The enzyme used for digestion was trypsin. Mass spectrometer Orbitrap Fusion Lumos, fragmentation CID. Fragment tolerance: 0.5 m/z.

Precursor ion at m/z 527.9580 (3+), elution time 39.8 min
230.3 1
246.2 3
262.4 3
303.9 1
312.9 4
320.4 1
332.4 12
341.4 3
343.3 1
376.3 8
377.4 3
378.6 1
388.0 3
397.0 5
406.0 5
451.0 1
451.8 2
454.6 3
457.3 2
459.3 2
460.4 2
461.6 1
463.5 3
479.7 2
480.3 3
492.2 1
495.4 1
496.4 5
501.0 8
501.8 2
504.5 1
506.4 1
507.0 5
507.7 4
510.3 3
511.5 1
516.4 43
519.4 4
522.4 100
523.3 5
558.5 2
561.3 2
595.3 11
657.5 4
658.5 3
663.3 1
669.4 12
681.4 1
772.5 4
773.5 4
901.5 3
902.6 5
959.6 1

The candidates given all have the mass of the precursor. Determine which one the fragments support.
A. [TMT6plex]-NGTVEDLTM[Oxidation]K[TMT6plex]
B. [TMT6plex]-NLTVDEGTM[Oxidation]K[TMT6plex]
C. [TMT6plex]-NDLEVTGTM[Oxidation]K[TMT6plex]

(B)
The b and y ions that match come to 5 for A, 13 for B and 8 for C.

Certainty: very strong, 99%
Fragment matches: 332.4: y_4-H2O^2, 376.3: y_1, 377.4: y_1 iso1, 463.5: y_6^2, 522.4: precursor-H2O^3, 657.5: b_4, 772.5: b_5, 901.5: b_6